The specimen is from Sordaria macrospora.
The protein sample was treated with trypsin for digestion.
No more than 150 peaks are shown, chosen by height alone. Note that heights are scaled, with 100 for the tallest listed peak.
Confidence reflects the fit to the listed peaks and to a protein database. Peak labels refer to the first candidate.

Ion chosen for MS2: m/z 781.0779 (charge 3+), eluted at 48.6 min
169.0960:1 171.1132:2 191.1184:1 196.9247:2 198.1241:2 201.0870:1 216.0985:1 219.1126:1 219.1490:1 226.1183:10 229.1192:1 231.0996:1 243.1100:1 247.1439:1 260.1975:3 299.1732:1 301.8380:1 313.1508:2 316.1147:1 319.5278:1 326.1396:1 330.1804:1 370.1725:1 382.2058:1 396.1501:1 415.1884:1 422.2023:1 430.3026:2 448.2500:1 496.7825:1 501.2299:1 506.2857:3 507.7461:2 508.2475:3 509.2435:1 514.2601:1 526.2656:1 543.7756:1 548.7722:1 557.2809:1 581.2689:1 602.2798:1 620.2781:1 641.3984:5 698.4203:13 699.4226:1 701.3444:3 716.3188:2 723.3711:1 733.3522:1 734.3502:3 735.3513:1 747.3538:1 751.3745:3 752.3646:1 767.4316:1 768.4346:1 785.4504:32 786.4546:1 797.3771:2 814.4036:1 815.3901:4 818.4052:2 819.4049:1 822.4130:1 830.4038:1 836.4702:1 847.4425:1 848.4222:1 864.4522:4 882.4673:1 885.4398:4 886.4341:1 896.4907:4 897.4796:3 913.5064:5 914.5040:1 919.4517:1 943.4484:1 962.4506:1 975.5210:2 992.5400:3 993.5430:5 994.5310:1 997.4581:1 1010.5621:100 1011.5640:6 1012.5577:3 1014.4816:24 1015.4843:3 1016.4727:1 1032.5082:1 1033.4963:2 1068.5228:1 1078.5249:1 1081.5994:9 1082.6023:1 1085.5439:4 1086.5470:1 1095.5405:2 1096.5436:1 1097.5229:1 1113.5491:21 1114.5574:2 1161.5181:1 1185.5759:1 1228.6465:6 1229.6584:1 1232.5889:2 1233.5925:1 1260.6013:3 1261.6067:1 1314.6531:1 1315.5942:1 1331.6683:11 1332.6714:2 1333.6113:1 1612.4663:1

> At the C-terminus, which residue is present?
It is lysine (K).

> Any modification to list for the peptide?
No reportable modification.

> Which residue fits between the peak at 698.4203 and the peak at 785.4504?
Gap: 87.0301 | Match: serine (S) | Residue mass: 87.0320

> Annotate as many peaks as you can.
169.0960 internal-AP, 171.1132 b2, 191.1184 internal-FA-CO, 198.1241 internal-PQ-CO, 201.0870 internal-AE, 216.0985 internal-NT, 219.1126 internal-FA, 219.1490 internal-VF-CO, 226.1183 internal-PQ, 229.1192 internal-EV, 243.1100 internal-QN, 247.1439 internal-VF, 260.1975 y2, 299.1732 b3, 313.1508 internal-PQS, 316.1147 internal-DAE, 370.1725 internal-PQSG, 382.2058 internal-PNGL, 430.3026 y4, 448.2500 y9-H2O²⁺, 496.7825 y10-H2O²⁺, 507.7461 b10²⁺, 514.2601 b5, 548.7722 b11-NH3²⁺, 557.2809 b11²⁺, 581.2689 internal-PQSGPN, 641.3984 y6, 698.4203 y7, 699.4226 y7 isotope, 767.4316 y8-H2O, 768.4346 y8-H2O isotope, 785.4504 y8, 786.4546 y8 isotope, 797.3771 b8-NH3, 814.4036 b8, 822.4130 b16²⁺, 885.4398 b9, 896.4907 y9-NH3, 913.5064 y9, 914.5040 y9 isotope, 992.5400 y10-H2O, 993.5430 y10-NH3, 997.4581 b10-NH3, 1010.5621 y10, 1011.5640 y10 isotope, 1014.4816 b10, 1015.4843 b10 isotope, 1032.5082 b21-H2O²⁺, 1081.5994 y11, 1082.6023 y11 isotope, 1095.5405 b11-H2O, 1096.5436 b11-H2O isotope, 1113.5491 b11, 1114.5574 b11 isotope, 1331.6683 b13, 1332.6714 b13 isotope

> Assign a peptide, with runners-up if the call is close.
GLQNTGKDAEVFAPQSGPNGLIK - confident

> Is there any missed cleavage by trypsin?
1; cleavage was missed after K7.